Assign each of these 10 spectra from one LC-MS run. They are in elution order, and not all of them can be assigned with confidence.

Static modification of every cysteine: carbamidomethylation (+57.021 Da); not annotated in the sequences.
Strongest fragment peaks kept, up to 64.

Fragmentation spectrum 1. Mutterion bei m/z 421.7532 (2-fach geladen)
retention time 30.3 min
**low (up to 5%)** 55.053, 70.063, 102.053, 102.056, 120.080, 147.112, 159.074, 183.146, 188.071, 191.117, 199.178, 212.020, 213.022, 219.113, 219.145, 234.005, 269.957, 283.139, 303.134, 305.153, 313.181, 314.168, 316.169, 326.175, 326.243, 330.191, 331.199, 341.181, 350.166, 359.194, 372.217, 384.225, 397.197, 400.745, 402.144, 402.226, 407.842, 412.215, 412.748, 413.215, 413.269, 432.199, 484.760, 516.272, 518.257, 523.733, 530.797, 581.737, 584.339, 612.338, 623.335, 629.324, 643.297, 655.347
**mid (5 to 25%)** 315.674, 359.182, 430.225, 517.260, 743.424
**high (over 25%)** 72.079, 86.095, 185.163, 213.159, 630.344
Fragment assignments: 70.063 immonium P | 72.079 immonium V | 86.095 immonium L/I | 147.112 y1 | 185.163 a2 | 213.159 b2 | 315.674 y6++ | 326.243 b3 | 341.181 y3-H2O | 359.194 y3 | 372.217 y7++ | 412.215 y4-H2O | 412.748 precursor-H2O++ | 413.269 b4 | 430.225 y4 | 517.260 y5 | 612.338 y6-H2O | 630.344 y6 | 743.424 y7
Rank 1: VIISAPS[Formyl]K [fair]

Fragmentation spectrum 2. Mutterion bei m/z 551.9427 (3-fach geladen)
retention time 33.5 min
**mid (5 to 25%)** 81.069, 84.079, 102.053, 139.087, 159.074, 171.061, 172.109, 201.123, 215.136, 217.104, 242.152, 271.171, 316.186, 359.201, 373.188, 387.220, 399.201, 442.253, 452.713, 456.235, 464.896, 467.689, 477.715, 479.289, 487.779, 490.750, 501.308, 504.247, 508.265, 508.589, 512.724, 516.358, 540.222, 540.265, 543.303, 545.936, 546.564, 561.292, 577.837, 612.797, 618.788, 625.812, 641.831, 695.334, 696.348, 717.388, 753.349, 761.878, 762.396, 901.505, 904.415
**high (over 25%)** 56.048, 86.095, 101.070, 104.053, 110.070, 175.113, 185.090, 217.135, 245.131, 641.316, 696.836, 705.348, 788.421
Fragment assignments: none
Rank 1: unassigned

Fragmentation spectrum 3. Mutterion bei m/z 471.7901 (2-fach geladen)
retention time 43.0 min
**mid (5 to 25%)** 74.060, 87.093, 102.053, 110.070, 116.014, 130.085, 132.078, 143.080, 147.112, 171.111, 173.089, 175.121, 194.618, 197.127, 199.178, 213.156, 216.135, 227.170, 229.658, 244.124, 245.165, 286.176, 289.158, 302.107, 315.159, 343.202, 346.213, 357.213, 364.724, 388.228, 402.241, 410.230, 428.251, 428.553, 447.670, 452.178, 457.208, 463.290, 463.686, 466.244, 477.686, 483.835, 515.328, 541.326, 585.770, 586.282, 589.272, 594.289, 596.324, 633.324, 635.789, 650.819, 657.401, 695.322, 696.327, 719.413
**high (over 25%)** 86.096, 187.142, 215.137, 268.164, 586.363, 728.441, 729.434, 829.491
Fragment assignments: none
Rank 1: unidentified

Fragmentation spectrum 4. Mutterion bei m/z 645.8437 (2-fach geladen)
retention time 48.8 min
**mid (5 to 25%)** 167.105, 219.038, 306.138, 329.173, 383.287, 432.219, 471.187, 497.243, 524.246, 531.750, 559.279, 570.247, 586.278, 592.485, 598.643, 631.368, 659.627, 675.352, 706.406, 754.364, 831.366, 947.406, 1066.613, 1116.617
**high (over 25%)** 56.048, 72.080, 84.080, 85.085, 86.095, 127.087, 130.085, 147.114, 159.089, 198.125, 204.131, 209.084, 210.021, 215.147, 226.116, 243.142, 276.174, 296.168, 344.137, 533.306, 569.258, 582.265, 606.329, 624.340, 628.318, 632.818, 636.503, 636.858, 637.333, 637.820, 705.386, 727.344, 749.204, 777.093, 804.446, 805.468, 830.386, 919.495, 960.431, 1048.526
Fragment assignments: 72.080 immonium V | 84.080 immonium K-NH3 | 86.095 immonium L/I | 130.085 y1-NH3 | 147.114 y1 | 215.147 a2 | 226.116 b2-NH3 | 243.142 b2 | 569.258 b5-NH3 | 586.278 b5 | 606.329 y6 | 637.333 precursor-NH3++ | 705.386 y7 | 754.364 b7-H2O | 804.446 y8 | 919.495 y9 | 960.431 b9 | 1048.526 y10
Rank 1: K[Carbamyl]AEDVVSGMLAK [good]
Modified residues: carbamylation on K1 | Protein: Protein vip1 (L484_017758, W9RDT5) | Order not shown by the fragments: K1-A2, S7-M9, L10-A11

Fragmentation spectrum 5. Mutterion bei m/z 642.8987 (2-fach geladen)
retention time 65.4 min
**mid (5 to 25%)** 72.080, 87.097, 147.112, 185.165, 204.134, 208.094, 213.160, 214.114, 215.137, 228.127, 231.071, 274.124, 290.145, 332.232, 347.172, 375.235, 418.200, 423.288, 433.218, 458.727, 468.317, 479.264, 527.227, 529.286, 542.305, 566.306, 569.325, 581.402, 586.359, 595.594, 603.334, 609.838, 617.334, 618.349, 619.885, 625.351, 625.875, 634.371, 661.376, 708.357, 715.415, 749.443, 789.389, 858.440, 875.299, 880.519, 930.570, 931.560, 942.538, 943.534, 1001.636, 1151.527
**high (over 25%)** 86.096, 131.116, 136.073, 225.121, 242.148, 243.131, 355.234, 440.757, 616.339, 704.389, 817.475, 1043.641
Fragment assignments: 72.080 immonium V | 86.096 immonium L/I | 147.112 y1 | 204.134 y2 | 215.137 internal-LT | 225.121 b2-NH3 | 242.148 b2 | 355.234 b3 | 375.235 y3 | 468.317 b4 | 581.402 b5 | 586.359 y10++ | 704.389 y6 | 817.475 y7 | 930.570 y8 | 1043.641 y9
Rank 1: IQLLLTEVK[Carbamyl]GK [good]
Modified residues: carbamylation on K9 | Protein: 60S acidic ribosomal protein P2B (L484_009000, W9QTA2) | Order not shown by the fragments: T6-V8

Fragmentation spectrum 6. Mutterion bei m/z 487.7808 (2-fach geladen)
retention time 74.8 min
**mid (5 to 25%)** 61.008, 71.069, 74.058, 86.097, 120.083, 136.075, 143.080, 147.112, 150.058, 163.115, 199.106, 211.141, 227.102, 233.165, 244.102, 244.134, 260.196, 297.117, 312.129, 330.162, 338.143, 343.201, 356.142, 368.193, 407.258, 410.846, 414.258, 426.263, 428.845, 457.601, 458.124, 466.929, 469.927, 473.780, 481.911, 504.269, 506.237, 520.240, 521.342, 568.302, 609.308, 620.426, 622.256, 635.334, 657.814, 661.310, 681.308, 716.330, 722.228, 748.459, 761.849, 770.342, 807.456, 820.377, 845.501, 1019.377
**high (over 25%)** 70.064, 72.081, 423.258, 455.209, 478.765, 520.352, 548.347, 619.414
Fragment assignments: 70.064 immonium P | 72.081 immonium V | 86.097 immonium L/I | 120.083 immonium F | 147.112 y1 | 199.106 a2 | 227.102 b2 | 260.196 y2 | 356.142 b3 | 407.258 y3 | 414.258 y7-H2O++ | 423.258 y7++ | 455.209 b4 | 520.352 y4 | 568.302 b5 | 619.414 y5 | 748.459 y6 | 845.501 y7
Rank 1: [Formyl]-TPEVIFLK [good]; or T[Formyl]PEVIFLK [speculative]
The fragments leave the site open.
Modified residues: formylation on the N-terminus | Protein: Thioredoxin H-type 1 (L484_021898, W9S3Z3) | Order not shown by the fragments: none

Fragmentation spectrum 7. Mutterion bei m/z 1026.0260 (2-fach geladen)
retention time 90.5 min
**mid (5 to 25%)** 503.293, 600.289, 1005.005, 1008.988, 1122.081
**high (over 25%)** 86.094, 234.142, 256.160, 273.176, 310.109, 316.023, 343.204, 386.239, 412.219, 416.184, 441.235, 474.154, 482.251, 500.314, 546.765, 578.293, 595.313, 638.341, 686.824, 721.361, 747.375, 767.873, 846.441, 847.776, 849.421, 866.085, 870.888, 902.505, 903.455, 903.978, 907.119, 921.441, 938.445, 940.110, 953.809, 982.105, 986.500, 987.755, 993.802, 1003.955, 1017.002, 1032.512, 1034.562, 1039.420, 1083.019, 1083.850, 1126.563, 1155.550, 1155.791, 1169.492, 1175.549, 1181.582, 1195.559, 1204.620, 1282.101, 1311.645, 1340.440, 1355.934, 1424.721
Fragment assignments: none
Rank 1: unassigned

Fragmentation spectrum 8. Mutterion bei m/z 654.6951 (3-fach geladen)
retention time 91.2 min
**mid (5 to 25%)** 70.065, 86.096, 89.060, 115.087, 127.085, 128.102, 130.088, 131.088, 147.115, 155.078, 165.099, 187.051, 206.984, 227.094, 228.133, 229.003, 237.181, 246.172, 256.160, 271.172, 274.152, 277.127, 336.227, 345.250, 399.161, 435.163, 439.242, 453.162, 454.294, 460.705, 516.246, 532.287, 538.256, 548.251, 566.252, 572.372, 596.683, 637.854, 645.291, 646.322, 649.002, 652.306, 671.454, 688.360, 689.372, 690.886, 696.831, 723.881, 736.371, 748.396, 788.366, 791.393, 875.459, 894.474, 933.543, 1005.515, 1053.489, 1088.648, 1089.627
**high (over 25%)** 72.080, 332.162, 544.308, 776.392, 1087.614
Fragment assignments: 70.065 immonium P | 72.080 immonium V | 86.096 immonium L/I | 130.088 y1-NH3 | 147.115 y1 | 227.094 b4++ | 228.133 internal-VAG | 332.162 b6++ | 336.227 y7++ | 345.250 y3 | 435.163 b4-H2O | 516.246 internal-PGFDV | 544.308 y11++ | 548.251 b5-H2O | 566.252 b5 | 572.372 y6 | 645.291 b6-H2O | 646.322 b12++ | 671.454 y7 | 748.396 a7 | 776.392 b7 | 875.459 b8 | 933.543 y9 | 1087.614 y11
Rank 1: [Formyl]-HADTLPIVPGFDVAGVVVK [fair]; or HADT[Formyl]LPIVPGFDVAGVVVK [speculative]
The fragments leave the site open.
Protein: Quinone oxidoreductase-like protein (L484_020497, W9S0M4)

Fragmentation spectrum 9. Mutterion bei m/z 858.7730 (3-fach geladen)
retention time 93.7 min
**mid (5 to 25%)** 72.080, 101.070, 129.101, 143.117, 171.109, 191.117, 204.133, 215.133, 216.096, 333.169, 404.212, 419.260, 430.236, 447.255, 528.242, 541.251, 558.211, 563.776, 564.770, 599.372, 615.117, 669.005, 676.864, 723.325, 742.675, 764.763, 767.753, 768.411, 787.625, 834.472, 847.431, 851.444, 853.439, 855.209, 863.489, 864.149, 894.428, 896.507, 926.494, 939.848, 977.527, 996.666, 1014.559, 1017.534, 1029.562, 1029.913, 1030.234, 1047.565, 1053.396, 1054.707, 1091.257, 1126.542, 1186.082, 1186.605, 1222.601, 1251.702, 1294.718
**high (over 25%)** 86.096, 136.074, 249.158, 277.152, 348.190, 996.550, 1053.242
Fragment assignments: 86.096 immonium L/I | 101.070 immonium Q | 129.101 y1-H2O | 204.133 y2 | 404.212 y4 | 563.776 b10++ | 676.864 b12++ | 723.325 y7 | 894.428 y8 | 926.494 b16++ | 1126.542 b10 | 1186.082 b21++ | 1222.601 y11
Rank 1: DDLRLPTDEALLSQIK[Carbamyl]DGFAEGK [speculative]

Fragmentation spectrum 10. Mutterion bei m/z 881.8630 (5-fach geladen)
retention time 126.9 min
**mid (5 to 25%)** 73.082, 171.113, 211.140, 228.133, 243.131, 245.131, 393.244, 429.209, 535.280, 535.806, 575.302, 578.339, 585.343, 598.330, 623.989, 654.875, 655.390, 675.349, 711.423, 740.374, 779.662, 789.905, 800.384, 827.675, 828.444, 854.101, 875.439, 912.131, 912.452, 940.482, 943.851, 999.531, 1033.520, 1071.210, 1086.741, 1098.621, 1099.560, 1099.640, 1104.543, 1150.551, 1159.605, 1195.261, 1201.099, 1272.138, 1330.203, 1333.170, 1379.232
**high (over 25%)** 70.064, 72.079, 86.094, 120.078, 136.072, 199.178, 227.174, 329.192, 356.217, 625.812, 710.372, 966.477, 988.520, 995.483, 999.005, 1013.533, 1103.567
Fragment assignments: 70.064 immonium P | 72.079 immonium V | 86.094 immonium L/I | 120.078 immonium F | 171.113 internal-VA | 199.178 a2 | 227.174 b2 | 228.133 internal-AGV | 243.131 internal-LE | 329.192 y3 | 356.217 b3 | 575.302 y11++ | 598.330 b10++ | 625.812 y12++ | 654.875 b11++ | 675.349 y13++ | 710.372 y6 | 711.423 b12++ | 800.384 y15++ | 912.131 y26+++ | 966.477 y27+++ | 995.483 y28+++ | 999.005 y20++ | 1098.621 b9 | 1201.099 y23++
Rank 1: LLEPIKEQFPIISYADFYQLAGVVAVEVTGGPEVPFHPGR with a sodium ion in place of a proton (+21.982 Da) (unlocalised) [tentative]

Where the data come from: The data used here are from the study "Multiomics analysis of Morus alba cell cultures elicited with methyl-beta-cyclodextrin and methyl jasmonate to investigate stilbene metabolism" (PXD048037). The material is from Morus alba. Recorded for this sample: material: suspension culture cells; extract: total protein, phenol extraction, tryptic digest. Digestion enzyme: trypsin. How were the spectra acquired? On 6550 iFunnel Q-TOF LC/MS, using CID.